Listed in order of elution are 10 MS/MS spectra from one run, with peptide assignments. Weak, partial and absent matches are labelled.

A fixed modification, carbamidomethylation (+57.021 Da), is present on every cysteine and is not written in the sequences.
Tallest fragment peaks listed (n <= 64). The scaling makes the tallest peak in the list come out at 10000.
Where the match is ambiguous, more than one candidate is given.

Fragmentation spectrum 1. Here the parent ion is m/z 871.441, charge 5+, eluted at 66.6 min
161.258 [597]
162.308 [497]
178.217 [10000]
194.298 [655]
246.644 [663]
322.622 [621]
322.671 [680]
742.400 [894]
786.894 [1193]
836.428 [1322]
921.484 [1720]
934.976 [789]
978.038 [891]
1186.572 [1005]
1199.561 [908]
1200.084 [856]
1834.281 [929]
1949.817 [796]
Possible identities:
1. AYLSAHLK[GG]ETEQDRPSQNNTIGLVGQTDAPEVTREELK at M+1 [low, 60%]
Peak annotations: y14^2 (786.89); y15^2 (836.43); y17^2 (921.48); y18^2 (978.04); b20^2 (1199.56)

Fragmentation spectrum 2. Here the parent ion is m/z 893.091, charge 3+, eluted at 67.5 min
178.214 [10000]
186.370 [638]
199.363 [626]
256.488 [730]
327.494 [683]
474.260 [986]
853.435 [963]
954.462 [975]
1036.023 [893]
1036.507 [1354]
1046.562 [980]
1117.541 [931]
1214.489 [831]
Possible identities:
1. N[Deamidated]GGTLYYMAPEHLNDVNAK[GG]PTEK [low, 45%]
Peak annotations: y4 (474.26); y14^2 (853.44); y16^2 (954.46); y18^2 (1117.54)

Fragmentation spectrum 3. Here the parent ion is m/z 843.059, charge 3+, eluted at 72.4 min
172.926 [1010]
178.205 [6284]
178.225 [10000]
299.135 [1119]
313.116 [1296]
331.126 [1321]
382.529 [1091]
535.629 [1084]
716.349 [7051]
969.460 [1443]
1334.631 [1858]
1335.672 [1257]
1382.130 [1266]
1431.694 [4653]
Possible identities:
1. DSQVGTVNYMPPEAIK[GG]DMSSSR at M+1 [low, 60%]
Peak annotations: b3-H2O (313.12); b3 (331.13); y12^2 (716.35); y11 (1334.63); y12 (1431.69)

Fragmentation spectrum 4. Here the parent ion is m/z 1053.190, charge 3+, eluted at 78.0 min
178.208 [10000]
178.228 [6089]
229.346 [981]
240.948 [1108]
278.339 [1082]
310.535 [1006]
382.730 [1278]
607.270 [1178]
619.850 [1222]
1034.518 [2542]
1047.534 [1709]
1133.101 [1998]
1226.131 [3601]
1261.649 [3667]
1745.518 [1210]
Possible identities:
1. YGEDGLAGESVEFQNLATLKPSNK[GG]AFEK at M+1 [low, 45%]
2. YGEDGLAGESVEFQNLATLKPSNKAFEK[GG] at M+1 [very low, 10%]
Positional isomers that this scan does not fully resolve.
Peak annotations for the first candidate: y8 (1034.52); y19^2 (1133.10); y21^2 (1226.13); y22^2 (1261.65)

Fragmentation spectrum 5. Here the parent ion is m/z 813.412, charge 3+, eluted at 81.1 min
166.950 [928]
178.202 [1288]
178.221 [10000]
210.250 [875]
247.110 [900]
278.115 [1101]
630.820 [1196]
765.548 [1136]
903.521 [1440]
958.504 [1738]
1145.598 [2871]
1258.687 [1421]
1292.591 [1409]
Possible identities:
1. QYETPFEGNLINQEIMLK[GG]R at M+1 [low, 60%]
Peak annotations: y6 (903.52); y15^2 (958.50); y8 (1145.60); y9 (1258.69); b11 (1292.59)

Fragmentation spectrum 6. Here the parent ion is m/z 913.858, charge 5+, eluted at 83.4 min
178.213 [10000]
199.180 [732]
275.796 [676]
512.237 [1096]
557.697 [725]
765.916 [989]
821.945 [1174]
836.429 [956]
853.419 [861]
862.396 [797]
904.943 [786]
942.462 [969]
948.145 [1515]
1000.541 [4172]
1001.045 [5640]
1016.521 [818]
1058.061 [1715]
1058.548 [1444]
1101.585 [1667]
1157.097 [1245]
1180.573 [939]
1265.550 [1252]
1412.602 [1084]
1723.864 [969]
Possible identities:
1. LLTTSTEQHPNLCEVPGVEEQSDPLFIGGPRPTMAK[GG]LMEK at M+1 [low, 40%]
2. LLTTSTEQHPNLCEVPGVEEQSDPLFIGGPRPTMAKLMEK[GG] at M+1 [very low, 20%]
Positional isomers that this scan does not fully resolve.
Peak annotations for the first candidate: a2 (199.18); internal-PGVEE (512.24); y14^2 (821.95); b15-H2O^2 (853.42); y17^2 (1000.54); y17^2 M+1 (1001.05); y18^2 (1058.06); y19^2 (1101.59); y20-NH3^2 (1157.10); b15 (1723.86)

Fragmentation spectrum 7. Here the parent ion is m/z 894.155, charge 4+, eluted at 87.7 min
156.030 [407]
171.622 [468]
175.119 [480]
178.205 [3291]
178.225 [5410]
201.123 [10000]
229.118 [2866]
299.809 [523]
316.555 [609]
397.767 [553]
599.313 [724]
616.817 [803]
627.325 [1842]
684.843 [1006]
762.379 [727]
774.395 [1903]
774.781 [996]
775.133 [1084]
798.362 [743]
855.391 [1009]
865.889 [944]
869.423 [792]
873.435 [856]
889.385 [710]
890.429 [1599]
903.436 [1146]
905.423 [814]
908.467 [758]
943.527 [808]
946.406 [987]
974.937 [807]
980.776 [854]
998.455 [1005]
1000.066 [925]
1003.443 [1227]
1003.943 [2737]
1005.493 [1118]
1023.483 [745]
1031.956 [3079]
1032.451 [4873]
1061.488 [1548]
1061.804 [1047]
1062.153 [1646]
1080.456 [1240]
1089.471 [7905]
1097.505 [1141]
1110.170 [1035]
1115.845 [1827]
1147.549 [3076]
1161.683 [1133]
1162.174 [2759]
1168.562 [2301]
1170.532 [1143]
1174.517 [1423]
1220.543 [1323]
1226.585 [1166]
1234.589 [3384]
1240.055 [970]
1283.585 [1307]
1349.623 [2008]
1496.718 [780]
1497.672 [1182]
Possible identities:
1. DIYDKYGK[GG]EGLN[Deamidated]GGGGGGSHFDSPFEFGFTFR [fairly high, 90%]
Monoisotopic mass: 3572.5909 Da; Source protein: DnaJ homolog subfamily B member 6 (DNAJB6, O75190); Position in protein: 63-94
Peak annotations: y1 (175.12); a2 (201.12); b2 (229.12); y5 (627.33); y6 (774.40); b6 (798.36); b7 (855.39); y15^2 (889.39); y7 (903.44); y17^2 (946.41); y18^2 (974.94); y19^2 (1003.44); y19^2 M+1 (1003.94); y20^2 (1031.96); y20^2 M+1 (1032.45); y29^3 (1061.49); y21-H2O^2 (1080.46); y21^2 (1089.47); b8 (1097.51); y30^3 (1115.85); y9 (1147.55); b22^2 (1170.53); y23^2 (1174.52); b9 (1226.59); y10 (1234.59); b10 (1283.59); y11 (1349.62)

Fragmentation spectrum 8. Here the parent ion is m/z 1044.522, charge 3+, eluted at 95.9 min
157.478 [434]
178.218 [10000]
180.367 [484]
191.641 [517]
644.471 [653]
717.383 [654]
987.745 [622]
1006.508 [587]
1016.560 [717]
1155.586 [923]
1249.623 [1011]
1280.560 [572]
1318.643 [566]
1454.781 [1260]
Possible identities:
1. VGEYWWNAILEGEEPIDIDK[GG]INKER at M+1 [very low, 30%]
2. VGEYWWNAILEGEEPIDIDKINK[GG]ER at M+1 [very low, 30%]
Positional isomers that this scan does not fully resolve.
Peak annotations for the first candidate: y16^2 (1006.51); y7 (1016.56); y19^2 (1155.59); y11 (1454.78)

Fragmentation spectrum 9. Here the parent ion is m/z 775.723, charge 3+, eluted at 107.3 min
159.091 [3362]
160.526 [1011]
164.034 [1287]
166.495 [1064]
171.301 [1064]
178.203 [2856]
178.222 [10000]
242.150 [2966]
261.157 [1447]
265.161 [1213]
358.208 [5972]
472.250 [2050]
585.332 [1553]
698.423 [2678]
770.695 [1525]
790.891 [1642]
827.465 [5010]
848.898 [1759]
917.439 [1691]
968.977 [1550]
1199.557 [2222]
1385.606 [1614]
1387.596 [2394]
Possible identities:
1. GLAFIQDPDGYWIEILNPNK, carrying a sodium ion in place of a proton (+21.982 Da) at an undetermined site [fairly high, 90%]
Source protein: Lactoylglutathione lyase (GLO1, Q04760); Position in protein: 160-179
Peak annotations: Imm-W (159.09); b3 (242.15); y2 (261.16); y3 (358.21); y4 (472.25); y5 (585.33); y6 (698.42); y13^2 (790.89); y7 (827.47); y16^2 (968.98); b11 (1199.56); b12 (1385.61)

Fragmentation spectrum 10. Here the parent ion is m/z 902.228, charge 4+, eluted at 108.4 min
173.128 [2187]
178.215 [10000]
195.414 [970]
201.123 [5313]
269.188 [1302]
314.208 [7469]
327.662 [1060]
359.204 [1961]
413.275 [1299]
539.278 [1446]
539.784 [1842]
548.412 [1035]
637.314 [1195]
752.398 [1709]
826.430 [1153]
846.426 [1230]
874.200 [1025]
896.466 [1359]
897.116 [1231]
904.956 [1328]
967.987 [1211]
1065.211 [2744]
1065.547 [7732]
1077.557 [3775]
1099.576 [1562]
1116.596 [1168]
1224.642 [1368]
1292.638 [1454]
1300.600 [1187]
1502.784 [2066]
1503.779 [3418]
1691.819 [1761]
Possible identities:
1. SLLVPSDFLSVHLSW[Trp->Kynurenin]LSAFPLSQPFSLHHPSR [very low, 35%]
Peak annotations: a2 (173.13); b2 (201.12); b3 (314.21); y3 (359.20); b4 (413.28); y9^2 (539.28); y9^2 M+1 (539.78); y28^3 (1065.21); y28^3 M+1 (1065.55); y9 (1077.56); y21^2 (1224.64); y11 (1292.64); y13 (1502.78); y13 M+1 (1503.78)

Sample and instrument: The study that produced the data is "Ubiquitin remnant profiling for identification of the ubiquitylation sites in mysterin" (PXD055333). Sample from Homo sapiens. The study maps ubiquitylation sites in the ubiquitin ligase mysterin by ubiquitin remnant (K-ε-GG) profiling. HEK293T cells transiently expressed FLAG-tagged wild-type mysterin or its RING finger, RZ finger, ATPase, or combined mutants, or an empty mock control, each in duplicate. Conditions of this sample: strain: HEK293T; material: cells; genotype: mysterin RING finger mutant (H4014N) overexpression; extract: K-ε-GG ubiquitin remnant peptide enrichment. Enzyme used for proteolysis: trypsin. Recorded with HCD fragmentation (instrument: Orbitrap Fusion Lumos).